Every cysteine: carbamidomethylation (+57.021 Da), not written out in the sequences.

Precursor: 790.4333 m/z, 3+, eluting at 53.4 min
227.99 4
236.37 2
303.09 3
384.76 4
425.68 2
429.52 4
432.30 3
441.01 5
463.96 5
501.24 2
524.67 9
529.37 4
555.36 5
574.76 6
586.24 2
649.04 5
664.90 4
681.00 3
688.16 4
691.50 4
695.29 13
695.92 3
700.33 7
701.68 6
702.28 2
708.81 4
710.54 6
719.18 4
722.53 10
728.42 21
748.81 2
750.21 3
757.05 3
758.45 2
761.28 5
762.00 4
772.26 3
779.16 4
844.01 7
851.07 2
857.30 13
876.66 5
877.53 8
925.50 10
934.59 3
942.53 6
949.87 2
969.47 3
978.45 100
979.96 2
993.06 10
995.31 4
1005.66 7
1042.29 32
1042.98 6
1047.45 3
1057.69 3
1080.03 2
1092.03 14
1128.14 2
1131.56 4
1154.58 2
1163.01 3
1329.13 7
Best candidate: ADVQGSVEALAASLQKIEVEGVR
Posterior probability: 0.90
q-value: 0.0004
Protein match: Translation initiation factor IF-2 (infB, A0A2T5IKA0)
Position in protein: 625-647
Species: Trichococcus patagoniensis
Precursor neutral mass: 2368.278 Da
Fragment ions:
y19++ 978.45
y20++ 1042.29
y21+++ 728.42
y21++ 1092.03
b9 or y16++ 857.30
y20+++ 695.29
y21-H2O+++ 722.53
y13++ 700.33
y12++ 664.90
y14++ 757.05
y9 1057.69

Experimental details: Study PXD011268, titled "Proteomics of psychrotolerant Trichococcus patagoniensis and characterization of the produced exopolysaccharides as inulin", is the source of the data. Source species: Trichococcus patagoniensis. Experimental condition: strain: DSM 18806T; material: cells; treatment: growth at 30 °C; extract: French press lysate, in-gel tryptic digest; fraction: gel slice a. The peptides result from digestion with trypsin. Fragment spectra were generated by CID and measured on LTQ Orbitrap. Fragment tolerance: 0.5 m/z.